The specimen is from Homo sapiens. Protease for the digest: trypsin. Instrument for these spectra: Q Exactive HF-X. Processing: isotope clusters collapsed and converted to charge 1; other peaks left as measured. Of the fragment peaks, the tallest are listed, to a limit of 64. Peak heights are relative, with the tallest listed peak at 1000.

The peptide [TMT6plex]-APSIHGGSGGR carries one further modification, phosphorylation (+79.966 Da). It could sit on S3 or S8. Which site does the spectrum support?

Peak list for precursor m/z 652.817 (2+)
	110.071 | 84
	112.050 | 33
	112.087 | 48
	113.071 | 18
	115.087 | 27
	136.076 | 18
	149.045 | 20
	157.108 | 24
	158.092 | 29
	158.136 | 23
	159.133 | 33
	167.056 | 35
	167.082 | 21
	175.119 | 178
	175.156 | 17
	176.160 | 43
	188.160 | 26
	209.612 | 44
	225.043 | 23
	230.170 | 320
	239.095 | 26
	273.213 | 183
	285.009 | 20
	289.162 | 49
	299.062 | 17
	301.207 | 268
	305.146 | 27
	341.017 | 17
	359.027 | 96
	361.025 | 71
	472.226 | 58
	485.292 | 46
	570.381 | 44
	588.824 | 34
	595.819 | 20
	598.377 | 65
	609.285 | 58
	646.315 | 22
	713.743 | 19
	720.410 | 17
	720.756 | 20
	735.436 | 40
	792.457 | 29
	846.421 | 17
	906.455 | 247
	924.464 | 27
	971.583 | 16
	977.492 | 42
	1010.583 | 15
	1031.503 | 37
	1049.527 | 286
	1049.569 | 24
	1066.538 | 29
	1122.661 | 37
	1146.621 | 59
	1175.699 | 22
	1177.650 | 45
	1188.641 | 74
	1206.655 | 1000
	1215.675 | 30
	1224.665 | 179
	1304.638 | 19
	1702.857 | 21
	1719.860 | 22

The evidence from b3 at 485.292, b4 at 598.377 and b5 at 735.436 fits S8 and not S3. It sits on S8: [TMT6plex]-APSIHGGS[Phospho]GGR.

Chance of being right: 99%
Peak annotations: imm(H) = 110.07; imm(R-NH3) = 112.09; y1-H2O = 157.11; y1-NH3 = 158.09; y1 = 175.12; intact tag = 230.17; a1 = 273.21; y3 = 289.16; b1 = 301.21; y7-H3PO4++ = 305.15; y6-H3PO4 = 472.23; b3 = 485.29; a4 = 570.38; b4 = 598.38; y7-H3PO4 = 609.29; b5 = 735.44; b6 = 792.46; y10-H3PO4 = 906.46; p = 1304.64